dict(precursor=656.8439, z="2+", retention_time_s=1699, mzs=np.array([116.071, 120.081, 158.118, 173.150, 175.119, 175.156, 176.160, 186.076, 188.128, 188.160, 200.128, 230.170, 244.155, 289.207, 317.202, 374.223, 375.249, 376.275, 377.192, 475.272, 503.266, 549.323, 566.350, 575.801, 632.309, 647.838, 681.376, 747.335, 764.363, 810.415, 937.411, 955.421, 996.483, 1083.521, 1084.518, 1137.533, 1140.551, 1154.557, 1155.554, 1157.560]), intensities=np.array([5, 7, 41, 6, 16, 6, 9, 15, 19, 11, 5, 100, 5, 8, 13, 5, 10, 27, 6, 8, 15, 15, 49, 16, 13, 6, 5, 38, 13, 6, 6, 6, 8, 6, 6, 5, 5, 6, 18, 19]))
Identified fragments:
- 376.275: y1 +K(+229.16)
- 566.350: y2 +W(+3.99)
- 681.376: y3 +D
- 810.415: y4 +E
- 996.483: y6 +GE
- 317.202: b1 +(+229.16)-S
- 374.223: b2 +G
- 503.266: b3 +E
- 632.309: b4 +E
- 747.335: b5 +D
- 937.411: b6 +W(+3.99)
- 549.323: y2-NH3
- 289.207: a1
- 475.272: a3
- 647.838: parent-H2O 2+
- 230.170: whole tag
Top candidate: (+229.16)-SGEEDW(+3.99)K(+229.16) (prob. 90%)
Mods: a TMT 6/10/11-plex tag on the N-terminus, oxidation to kynurenine on W6 and a TMT 6/10/11-plex tag on K7
Molecular formula: C51[13C]8H91N11[15N]2O20
Monoisotopic mass: 1311.6712 Da
Error: +1.5 ppm
Intensity explained: 55%
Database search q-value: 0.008
Species: Mus musculus
Precursor neutral mass: 1311.673 Da
Order not fixed by the main ion series: none

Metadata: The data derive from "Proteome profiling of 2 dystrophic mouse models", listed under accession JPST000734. Sampled organism(s): Mus musculus. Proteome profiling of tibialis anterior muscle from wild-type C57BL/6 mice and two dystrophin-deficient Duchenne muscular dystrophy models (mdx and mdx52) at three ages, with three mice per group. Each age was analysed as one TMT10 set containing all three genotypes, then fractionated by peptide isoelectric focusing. Muscle cryosections lysed in SDS, filter-aided digestion with trypsin, TMT10plex labelling, IPG-IEF pH 3.7-4.9 peptide fractionation; nanoLC C18 with DMSO/formic acid gradient, Q Exactive data-dependent top-5 HCD. Recorded for this sample: strain: C57BL/6 background; material: tibialis anterior muscle; health: mixed: healthy and Duchenne muscular dystrophy models; time: 16 weeks of age; multiplexed genotypes: wild type, mdx, mdx52 (3 mice each); fraction: IEF fraction 28. Digestion was done with trypsin. Run on Q Exactive, fragmented with HCD.